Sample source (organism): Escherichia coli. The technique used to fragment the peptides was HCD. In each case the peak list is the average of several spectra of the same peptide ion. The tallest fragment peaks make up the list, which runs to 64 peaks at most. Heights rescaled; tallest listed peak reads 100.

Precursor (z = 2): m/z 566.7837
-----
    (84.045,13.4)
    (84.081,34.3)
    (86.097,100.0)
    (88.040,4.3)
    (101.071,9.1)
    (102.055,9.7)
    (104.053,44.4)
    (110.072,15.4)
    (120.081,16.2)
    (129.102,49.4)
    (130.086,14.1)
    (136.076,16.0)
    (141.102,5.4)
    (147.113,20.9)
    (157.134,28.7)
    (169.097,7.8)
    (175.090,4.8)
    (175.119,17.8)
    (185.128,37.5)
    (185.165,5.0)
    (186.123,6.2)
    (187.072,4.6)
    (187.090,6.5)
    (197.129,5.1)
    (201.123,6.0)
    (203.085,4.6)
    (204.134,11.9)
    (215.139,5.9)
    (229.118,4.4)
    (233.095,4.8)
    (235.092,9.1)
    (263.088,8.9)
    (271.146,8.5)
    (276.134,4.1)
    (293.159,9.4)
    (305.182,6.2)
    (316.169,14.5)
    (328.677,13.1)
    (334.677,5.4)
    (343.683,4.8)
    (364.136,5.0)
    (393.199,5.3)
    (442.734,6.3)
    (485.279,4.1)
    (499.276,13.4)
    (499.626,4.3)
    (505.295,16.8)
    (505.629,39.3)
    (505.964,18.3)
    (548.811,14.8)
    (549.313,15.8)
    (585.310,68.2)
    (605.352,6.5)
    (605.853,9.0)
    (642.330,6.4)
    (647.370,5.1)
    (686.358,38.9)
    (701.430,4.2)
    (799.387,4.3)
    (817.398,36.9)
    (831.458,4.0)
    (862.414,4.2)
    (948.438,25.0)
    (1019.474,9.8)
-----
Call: LAMMTPQNAR [secure, 99%]
Modified residues: none | Molecular formula: C46H81N15O14S2 | Monoisotopic mass: 1131.5529 Da | Order not fixed by the main ion series: P6-A9
Fragment assignments: imm(Q-NH3) at 84.05; imm(L/I) at 86.10; imm(Q) at 101.07; imm(M) at 104.05; a2 at 157.13; internal-AM-CO at 175.09; y1 at 175.12; b2 at 185.13; internal-AM at 203.09; internal-MT at 233.10; internal-MM-CO at 235.09; internal-MM at 263.09; y5++ at 293.16; b3 at 316.17; y6-H2O++ at 334.68; y6++ at 343.68; internal-MMT at 364.14; y5 at 585.31; y6 at 686.36; y7-H2O at 799.39; y7 at 817.40; y8 at 948.44; y9 at 1019.47